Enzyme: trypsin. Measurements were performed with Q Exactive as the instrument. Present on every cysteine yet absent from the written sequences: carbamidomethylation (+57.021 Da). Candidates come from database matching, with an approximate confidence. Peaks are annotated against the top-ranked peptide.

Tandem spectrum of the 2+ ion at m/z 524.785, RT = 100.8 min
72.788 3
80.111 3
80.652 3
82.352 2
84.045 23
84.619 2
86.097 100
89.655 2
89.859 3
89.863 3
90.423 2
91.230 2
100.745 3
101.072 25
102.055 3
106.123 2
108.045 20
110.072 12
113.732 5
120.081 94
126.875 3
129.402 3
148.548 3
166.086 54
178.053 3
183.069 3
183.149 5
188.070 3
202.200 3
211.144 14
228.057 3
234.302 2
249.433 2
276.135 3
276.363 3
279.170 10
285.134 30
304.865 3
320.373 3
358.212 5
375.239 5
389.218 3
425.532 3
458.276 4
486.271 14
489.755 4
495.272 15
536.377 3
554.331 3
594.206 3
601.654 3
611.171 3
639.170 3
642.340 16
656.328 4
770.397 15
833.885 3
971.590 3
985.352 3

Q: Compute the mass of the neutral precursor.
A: Computed: 1047.555 Da. Method: (m/z − 1.00728) × 2.

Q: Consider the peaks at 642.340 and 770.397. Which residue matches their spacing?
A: gap=128.057; residue=glutamine (Q); residue mass=128.059

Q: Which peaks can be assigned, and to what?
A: {"84.045": "imm Q-NH3", "86.097": "imm L/I", "101.072": "imm Q", "110.072": "imm H", "120.081": "imm F", "166.086": "y1", "183.149": "int(PL-CO)", "211.144": "int(PL)", "276.135": "int(FQ)", "279.170": "y2", "285.134": "b2", "358.212": "int(PLF)", "389.218": "y3-H2O", "486.271": "int(PLFQ)", "495.272": "b4", "642.340": "b5", "770.397": "b6"}

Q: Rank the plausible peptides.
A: {"FHPLFQLF": 0.95}